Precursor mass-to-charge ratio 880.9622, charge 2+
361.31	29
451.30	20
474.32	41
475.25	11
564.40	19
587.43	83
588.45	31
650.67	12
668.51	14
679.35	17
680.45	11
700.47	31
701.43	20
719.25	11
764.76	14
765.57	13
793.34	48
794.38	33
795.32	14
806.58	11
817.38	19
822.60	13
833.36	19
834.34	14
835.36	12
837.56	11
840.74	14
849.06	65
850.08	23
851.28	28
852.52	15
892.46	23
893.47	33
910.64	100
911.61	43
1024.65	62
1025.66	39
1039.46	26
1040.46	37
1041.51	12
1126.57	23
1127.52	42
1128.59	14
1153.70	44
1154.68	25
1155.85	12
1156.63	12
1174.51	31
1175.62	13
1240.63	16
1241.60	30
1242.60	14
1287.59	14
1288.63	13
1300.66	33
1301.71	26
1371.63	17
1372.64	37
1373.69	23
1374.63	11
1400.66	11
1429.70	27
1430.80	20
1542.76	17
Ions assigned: y3 +VDK at 361.31 | y4 +L at 474.32 | y5 +L at 587.43 | y6 +I at 700.47 | y8 +PL at 910.64 | y9 +N at 1024.65 | y10 +E at 1153.70 | y11 +M(ox) at 1300.66 | y12 +E at 1429.70 | b7 at 851.28 | b10 +PLI at 1174.51 | b11 +L at 1287.59 | b12 +L at 1400.66 | y14-H2O 2+ at 806.58 | b6-H2O at 719.25 | b7-H2O at 833.36 | b10-H2O at 1156.63 | y4 13C at 475.25 | y5 13C at 588.45 | y8 13C at 911.61 | y9 13C at 1025.66 | y10 13C at 1154.68 | b10 13C at 1175.62 | b11 13C at 1288.63 | y11 13C at 1301.71 | y12 13C at 1430.80
Ranked matches: {"MTVEM(ox)ENPLILLVDK": 0.99}
Theoretical neutral mass: 1759.9100 Da; Intensity explained: 50%; Bond coverage: 9 of 14; Precursor neutral mass: 1759.910 Da

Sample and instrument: For digestion, trypsin was used. The mass spectrometer was LTQ Orbitrap XL ETD. Fragments were measured at unit resolution, so match them within 0.5 m/z.